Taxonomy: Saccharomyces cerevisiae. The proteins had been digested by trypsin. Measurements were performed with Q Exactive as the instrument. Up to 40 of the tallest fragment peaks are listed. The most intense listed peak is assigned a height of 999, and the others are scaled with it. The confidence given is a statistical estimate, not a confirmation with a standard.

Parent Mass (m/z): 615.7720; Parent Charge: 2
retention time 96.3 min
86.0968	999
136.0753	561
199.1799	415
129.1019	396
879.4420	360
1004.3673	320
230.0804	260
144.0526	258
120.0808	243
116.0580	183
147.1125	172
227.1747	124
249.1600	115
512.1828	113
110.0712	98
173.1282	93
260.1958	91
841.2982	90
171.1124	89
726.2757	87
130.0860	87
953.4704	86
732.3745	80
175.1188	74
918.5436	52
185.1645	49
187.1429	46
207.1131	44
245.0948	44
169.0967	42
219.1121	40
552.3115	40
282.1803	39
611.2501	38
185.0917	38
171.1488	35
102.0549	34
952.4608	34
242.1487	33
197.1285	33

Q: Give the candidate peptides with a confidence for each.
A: LLYDDVTC[+45.9877]DK
Chance of being right: 0.99

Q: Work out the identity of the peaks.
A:
mz,ion
86.0968,imm. L/I
129.1019,y(1)-H2O
130.0860,y(1)-NH3
136.0753,imm. Y
147.1125,y(1)
199.1799,a(2)
227.1747,b(2)
512.1828,y(4)
611.2501,y(5)
726.2757,y(6)
841.2982,y(7)
1004.3673,y(8)

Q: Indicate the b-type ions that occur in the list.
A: b2.

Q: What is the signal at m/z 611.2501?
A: The identity of the m/z 611.2501 peak is y(5): the last 5 residues (VTCDK), charge 1+.

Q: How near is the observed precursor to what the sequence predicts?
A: Theoretical m/z = 615.7727, thus error = -1.1 ppm.

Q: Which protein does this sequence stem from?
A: Mediator of RNA polymerase II transcription subunit 16 (SIN4, P32259), residues 903 to 912.